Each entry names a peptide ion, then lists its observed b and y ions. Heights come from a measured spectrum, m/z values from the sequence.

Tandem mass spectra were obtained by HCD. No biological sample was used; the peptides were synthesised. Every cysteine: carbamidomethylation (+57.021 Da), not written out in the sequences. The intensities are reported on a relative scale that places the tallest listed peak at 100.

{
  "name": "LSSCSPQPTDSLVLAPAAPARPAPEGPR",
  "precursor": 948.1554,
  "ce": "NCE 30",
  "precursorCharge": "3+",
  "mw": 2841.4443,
  "peak_list": [[175.1190, 14.7, "y(1)+"], [201.1234, 20.9, "b(2)+"], [272.1717, 26.7, "y(2)+"], [288.1554, 8.8, "b(3)+"], [329.1932, 17.8, "y(3)+"], [535.2181, 7.9, "b(5)+"], [643.8518, 21.4, "y(13)++"], [679.3704, 8.8, "y(14)++"], [735.9124, 20.0, "y(15)++"], [785.4467, 12.1, "y(16)++"], [885.5047, 26.3, "y(18)++"], [993.5420, 9.0, "y(20)++"], [1042.0684, 100.0, "y(21)++"], [1154.6240, 90.4, "y(23)++"], [1198.1400, 12.9, "y(24)++"]]
}

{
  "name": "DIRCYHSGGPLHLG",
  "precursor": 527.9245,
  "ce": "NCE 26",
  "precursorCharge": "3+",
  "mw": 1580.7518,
  "peak_list": [[189.1234, 29.7, "y(2)+"], [229.1183, 10.1, "b(2)+"], [326.1823, 5.6, "y(3)+"], [423.1898, 27.9, "b(6)++"], [466.7058, 16.7, "b(7)++"], [523.7272, 11.6, "b(9)++"], [628.7957, 100.0, "b(11)++"], [650.3621, 12.1, "y(7)+"], [697.3251, 39.9, "b(12)++"], [737.3940, 22.6, "y(8)+"]]
}

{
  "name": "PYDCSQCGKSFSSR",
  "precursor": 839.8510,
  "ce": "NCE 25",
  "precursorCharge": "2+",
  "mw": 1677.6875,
  "peak_list": [[376.1503, 40.6, "b(3)+"], [583.2834, 60.5, "y(5)+"], [652.2795, 69.6, "y(11)++"], [709.7930, 100.0, "y(12)++"], [751.2715, 19.8, "b(6)+"], [768.3999, 27.6, "y(7)+"], [791.3246, 48.6, "y(13)++"], [928.4305, 41.1, "y(8)+"], [1056.4891, 23.1, "y(9)+"], [1096.4187, 25.4, "b(9)+"], [1143.5211, 22.4, "y(10)+"], [1303.5518, 24.7, "y(11)+"]]
}

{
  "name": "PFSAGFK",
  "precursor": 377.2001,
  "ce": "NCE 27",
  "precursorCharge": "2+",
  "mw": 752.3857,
  "peak_list": [[147.1128, 22.4, "y(1)+"], [245.1284, 13.5, "b(2)+"], [294.1812, 9.8, "y(2)+"], [328.6738, 0.3, "y(6)++"], [332.1605, 4.4, "b(3)+"], [351.2027, 15.1, "y(3)+"], [403.1976, 1.0, "b(4)+"], [422.2398, 12.2, "y(4)+"], [460.2191, 3.1, "b(5)+"], [509.2718, 75.0, "y(5)+"], [607.2875, 1.0, "b(6)+"], [656.3402, 100.0, "y(6)+"]]
}

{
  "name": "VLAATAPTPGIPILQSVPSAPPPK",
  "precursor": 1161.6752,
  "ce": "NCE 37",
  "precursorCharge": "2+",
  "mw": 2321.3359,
  "peak_list": [[147.1128, 1.9, "y(1)+"], [213.1598, 14.9, "b(2)+"], [244.1656, 13.4, "y(2)+"], [284.1969, 18.2, "b(3)+"], [341.2183, 38.8, "y(3)+"], [355.2340, 5.7, "b(4)+"], [438.2711, 100.0, "y(4)+"], [456.2816, 4.4, "b(5)+"], [509.3082, 12.8, "y(5)+"], [527.3188, 2.9, "b(6)+"], [596.3402, 0.9, "y(6)+"], [624.3715, 0.4, "b(7)+"], [665.8901, 1.0, "y(13)++"], [693.3930, 30.7, "y(7)+"], [792.4614, 2.8, "y(8)+"], [799.4692, 0.5, "y(16)++"], [879.4935, 3.1, "y(9)+"], [1007.5520, 1.8, "y(10)+"], [1120.6361, 2.0, "y(11)+"], [1233.7201, 0.5, "y(12)+"], [1330.7729, 8.0, "y(13)+"], [1597.9312, 1.7, "y(16)+"], [1796.0316, 0.9, "y(18)+"]]
}

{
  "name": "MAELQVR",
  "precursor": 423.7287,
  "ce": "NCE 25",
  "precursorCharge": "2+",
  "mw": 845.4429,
  "peak_list": [[175.1190, 6.6, "y(1)+"], [203.0849, 34.4, "b(2)+"], [274.1874, 6.0, "y(2)+"], [322.6899, 0.2, "y(5)++"], [332.1275, 13.4, "b(3)+"], [358.2085, 2.1, "y(6)++"], [402.2459, 16.3, "y(3)+"], [445.2115, 1.4, "b(4)+"], [515.3300, 35.4, "y(4)+"], [573.2701, 0.3, "b(5)+"], [644.3726, 100.0, "y(5)+"], [715.4097, 87.6, "y(6)+"]]
}

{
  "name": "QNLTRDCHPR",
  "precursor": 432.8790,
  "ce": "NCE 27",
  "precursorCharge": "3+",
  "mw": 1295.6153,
  "peak_list": [[175.1190, 25.4, "y(1)+"], [243.1088, 11.4, "b(2)+"], [272.1717, 80.1, "y(2)+"], [285.1343, 84.4, "y(4)++"], [409.2306, 14.1, "y(3)+"], [420.6983, 48.8, "y(6)++"], [471.2221, 97.8, "y(7)++"], [527.7642, 100.0, "y(8)++"], [584.7856, 75.8, "y(9)++"]]
}

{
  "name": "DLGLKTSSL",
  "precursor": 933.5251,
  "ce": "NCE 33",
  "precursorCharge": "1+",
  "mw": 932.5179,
  "peak_list": [[219.1339, 3.2, "y(2)+"], [229.1183, 18.5, "b(2)+"], [286.1397, 100.0, "b(3)+"], [399.2238, 26.0, "b(4)+"], [527.3188, 5.0, "b(5)+"], [535.3086, 37.7, "y(5)+"], [628.3665, 36.2, "b(6)+"], [648.3926, 5.4, "y(6)+"], [705.4141, 10.8, "y(7)+"], [715.3985, 12.3, "b(7)+"], [802.4305, 7.7, "b(8)+"], [818.4982, 7.0, "y(8)+"]]
}

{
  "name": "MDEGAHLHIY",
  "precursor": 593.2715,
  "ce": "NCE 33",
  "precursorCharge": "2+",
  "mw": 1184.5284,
  "peak_list": [[182.0812, 52.0, "y(1)+"], [247.0747, 82.7, "b(2)+"], [295.1652, 35.9, "y(2)+"], [341.6872, 4.2, "y(5)++"], [376.1173, 12.9, "b(3)+"], [405.7165, 9.4, "y(7)++"], [433.1388, 5.8, "b(4)+"], [446.1925, 64.1, "b(8)++"], [470.2378, 19.7, "y(8)++"], [502.7346, 11.9, "b(9)++"], [504.1759, 5.0, "b(5)+"], [527.7513, 24.0, "y(9)++"], [545.3082, 14.4, "y(4)+"], [641.2348, 31.6, "b(6)+"], [682.3671, 28.8, "y(5)+"], [753.4042, 10.6, "y(6)+"], [754.3188, 45.2, "b(7)+"], [810.4257, 38.7, "y(7)+"], [891.3777, 100.0, "b(8)+"], [939.4683, 25.9, "y(8)+"], [1004.4619, 5.0, "b(9)+"], [1054.4952, 51.7, "y(9)+"]]
}

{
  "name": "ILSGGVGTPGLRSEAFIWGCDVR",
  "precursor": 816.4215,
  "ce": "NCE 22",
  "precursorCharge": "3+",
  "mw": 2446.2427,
  "peak_list": [[175.1190, 1.0, "y(1)+"], [227.1754, 52.4, "b(2)+"], [274.1874, 10.1, "y(2)+"], [314.2074, 11.4, "b(3)+"], [371.2289, 1.6, "b(4)+"], [396.6765, 2.9, "y(6)++"], [428.2504, 4.1, "b(5)+"], [453.2185, 1.8, "y(7)++"], [526.7527, 1.1, "y(8)++"], [527.3188, 13.9, "b(6)+"], [549.2449, 1.4, "y(4)+"], [554.8273, 1.0, "b(12)++"], [584.3402, 2.4, "b(7)+"], [606.2664, 10.8, "y(5)+"], [662.8646, 1.1, "b(14)++"], [685.3879, 5.2, "b(8)+"], [698.3832, 2.3, "b(15)++"], [748.3592, 0.8, "y(12)++"], [771.9174, 6.3, "b(16)++"], [792.3458, 17.4, "y(6)+"], [804.9012, 0.7, "y(13)++"], [828.4594, 7.6, "b(17)++"], [881.9383, 30.8, "y(15)++"], [905.4298, 4.2, "y(7)+"], [921.4991, 2.3, "b(18)++"], [932.4622, 7.9, "y(16)++"], [950.0098, 0.9, "b(19)++"], [960.9729, 60.0, "y(17)++"], [1010.5071, 9.2, "y(18)++"], [1030.0251, 0.9, "b(20)++"], [1039.0178, 8.9, "y(19)++"], [1052.4982, 1.9, "y(8)+"], [1067.5286, 18.9, "y(20)++"], [1087.5386, 3.5, "b(21)++"], [1111.0446, 100.0, "y(21)++"], [1123.5353, 1.2, "y(9)+"], [1167.5865, 5.8, "y(22)++"]]
}

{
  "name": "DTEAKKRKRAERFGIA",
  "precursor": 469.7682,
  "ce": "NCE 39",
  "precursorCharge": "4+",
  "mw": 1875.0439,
  "peak_list": [[203.1390, 1.3, "y(2)+"], [217.0819, 5.9, "b(2)+"], [444.6055, 1.9, "y(11)+++"], [460.2591, 1.2, "y(8)++"], [487.3038, 17.7, "y(12)+++"], [510.9828, 66.7, "y(13)+++"], [524.3065, 10.6, "y(9)++"], [553.9970, 100.0, "y(14)+++"], [557.3280, 3.9, "b(9)++"], [563.3300, 4.2, "y(5)+"], [587.6796, 26.0, "y(15)+++"], [602.3571, 1.8, "y(10)++"], [666.4045, 3.5, "y(11)++"], [692.3726, 1.7, "y(6)+"], [730.4520, 1.8, "y(12)++"], [763.4097, 5.6, "y(7)+"], [765.9706, 1.3, "y(13)++"]]
}